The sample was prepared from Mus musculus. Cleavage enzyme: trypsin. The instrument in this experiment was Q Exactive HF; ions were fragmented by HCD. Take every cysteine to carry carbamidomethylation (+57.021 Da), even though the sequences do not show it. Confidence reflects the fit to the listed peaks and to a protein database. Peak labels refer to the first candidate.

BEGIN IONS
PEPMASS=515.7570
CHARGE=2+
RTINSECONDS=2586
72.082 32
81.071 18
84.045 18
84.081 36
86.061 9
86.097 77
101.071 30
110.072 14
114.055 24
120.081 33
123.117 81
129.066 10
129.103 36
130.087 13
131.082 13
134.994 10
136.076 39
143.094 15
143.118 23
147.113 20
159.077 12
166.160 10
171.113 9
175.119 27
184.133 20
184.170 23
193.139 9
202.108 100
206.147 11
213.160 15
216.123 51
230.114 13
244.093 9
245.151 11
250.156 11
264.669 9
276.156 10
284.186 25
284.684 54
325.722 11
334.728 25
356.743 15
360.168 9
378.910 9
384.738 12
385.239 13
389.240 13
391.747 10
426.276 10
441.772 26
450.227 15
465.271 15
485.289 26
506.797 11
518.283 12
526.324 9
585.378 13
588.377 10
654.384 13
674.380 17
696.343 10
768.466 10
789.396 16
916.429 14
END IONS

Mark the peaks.
72.082 (imm. V) | 84.045 (imm. E-H2O) | 84.081 (imm. K-NH3) | 86.061 (a1) | 86.097 (imm. L/I) | 101.071 (imm. Q) | 114.055 (b1) | 129.103 (y1-H2O) | 130.087 (y1-NH3) | 147.113 (y1) | 276.156 (y2) | 389.240 (y3) | 450.227 (y8-H2O 2+) | 518.283 (y4) | 674.380 (y6) | 789.396 (y7)

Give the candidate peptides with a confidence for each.
(ac)-AQDGVELEK (0.99)

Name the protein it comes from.
Shiftless antiviral inhibitor of ribosomal frameshifting protein homolog (Shfl, Q8CAK3), residues 2 to 10.